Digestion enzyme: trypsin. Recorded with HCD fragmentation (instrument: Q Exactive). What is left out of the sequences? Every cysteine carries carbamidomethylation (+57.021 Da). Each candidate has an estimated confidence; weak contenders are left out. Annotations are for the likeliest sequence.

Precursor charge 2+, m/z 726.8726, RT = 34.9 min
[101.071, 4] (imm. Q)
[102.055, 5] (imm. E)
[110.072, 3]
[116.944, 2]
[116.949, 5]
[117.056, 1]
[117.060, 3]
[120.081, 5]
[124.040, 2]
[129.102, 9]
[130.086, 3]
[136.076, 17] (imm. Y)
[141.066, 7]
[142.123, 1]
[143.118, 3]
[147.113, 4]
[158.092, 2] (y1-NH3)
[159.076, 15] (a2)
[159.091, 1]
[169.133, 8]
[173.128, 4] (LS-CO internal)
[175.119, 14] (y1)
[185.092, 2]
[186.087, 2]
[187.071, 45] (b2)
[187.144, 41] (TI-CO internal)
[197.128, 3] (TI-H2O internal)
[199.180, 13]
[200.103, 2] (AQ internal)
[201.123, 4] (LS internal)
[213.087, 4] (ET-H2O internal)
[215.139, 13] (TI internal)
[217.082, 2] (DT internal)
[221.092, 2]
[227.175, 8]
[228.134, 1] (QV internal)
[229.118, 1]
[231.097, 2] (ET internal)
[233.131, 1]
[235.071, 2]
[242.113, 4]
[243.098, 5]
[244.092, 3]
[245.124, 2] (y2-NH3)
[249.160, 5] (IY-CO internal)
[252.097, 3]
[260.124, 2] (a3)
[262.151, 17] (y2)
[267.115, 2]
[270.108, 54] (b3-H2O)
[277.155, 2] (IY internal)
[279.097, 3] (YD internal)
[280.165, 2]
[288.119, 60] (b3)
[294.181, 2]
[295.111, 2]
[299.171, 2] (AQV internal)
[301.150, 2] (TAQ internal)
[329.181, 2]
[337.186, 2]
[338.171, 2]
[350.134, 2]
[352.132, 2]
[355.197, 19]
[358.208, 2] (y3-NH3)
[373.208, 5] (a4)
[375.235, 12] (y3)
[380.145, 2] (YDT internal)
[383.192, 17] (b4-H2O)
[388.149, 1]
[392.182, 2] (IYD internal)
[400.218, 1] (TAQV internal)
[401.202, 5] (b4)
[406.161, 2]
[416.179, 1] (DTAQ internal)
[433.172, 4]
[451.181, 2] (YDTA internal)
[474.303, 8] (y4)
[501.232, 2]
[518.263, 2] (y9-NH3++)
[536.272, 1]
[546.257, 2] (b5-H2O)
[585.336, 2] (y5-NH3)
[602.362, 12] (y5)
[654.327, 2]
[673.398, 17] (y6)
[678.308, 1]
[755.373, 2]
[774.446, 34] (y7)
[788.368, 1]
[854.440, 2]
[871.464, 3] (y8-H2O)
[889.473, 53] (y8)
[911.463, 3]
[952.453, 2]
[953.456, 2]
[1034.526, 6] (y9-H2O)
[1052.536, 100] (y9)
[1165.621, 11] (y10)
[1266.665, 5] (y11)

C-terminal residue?
The residue is arginine (R).

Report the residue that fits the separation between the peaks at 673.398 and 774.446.
The gap comes to 101.048. The residue that fits is threonine (T), residue mass 101.048.

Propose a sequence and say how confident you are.
1) GETIYDTAQVLSR (99%)

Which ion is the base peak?
m/z 1052.536 is identified as y9, representing the last 9 residues (YDTAQVLSR), charge 1+.

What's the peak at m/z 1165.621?
Identity of m/z 1165.621: y10 - the last 10 residues (IYDTAQVLSR), charge 1+.

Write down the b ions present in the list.
b2, b3 and b4.